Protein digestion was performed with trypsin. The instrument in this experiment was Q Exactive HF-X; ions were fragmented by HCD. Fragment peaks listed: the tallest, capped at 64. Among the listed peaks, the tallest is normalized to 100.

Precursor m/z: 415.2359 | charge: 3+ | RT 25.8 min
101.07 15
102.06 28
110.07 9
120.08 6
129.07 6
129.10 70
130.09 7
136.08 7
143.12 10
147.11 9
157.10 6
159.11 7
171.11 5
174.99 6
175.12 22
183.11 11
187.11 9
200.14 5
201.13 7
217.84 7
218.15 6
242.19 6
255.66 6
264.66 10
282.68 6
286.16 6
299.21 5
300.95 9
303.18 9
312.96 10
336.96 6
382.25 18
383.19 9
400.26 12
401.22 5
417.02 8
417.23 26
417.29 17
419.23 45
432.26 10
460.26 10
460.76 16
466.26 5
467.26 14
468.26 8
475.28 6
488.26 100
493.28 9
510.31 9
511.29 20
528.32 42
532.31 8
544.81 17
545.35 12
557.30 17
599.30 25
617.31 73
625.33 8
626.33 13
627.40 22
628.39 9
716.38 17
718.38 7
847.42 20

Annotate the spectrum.
Q immonium 101.07, E immonium 102.06, y1 175.12, b5-H2O^2 255.66, b5^2 264.66, y2-NH3 286.16, b3 299.21, y2 303.18, b4-H2O 382.25, b4 400.26, y3 417.23, y4 488.26, b5-H2O 510.31, b5-NH3 511.29, b5 528.32, y5-H2O 599.30, y5 617.31, b6 627.40, y6 716.38

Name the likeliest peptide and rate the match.
KGLTQVEANQR - 0.99

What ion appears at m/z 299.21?
m/z 299.21 corresponds to b3, i.e. the first 3 residues (KGL), charge 1+.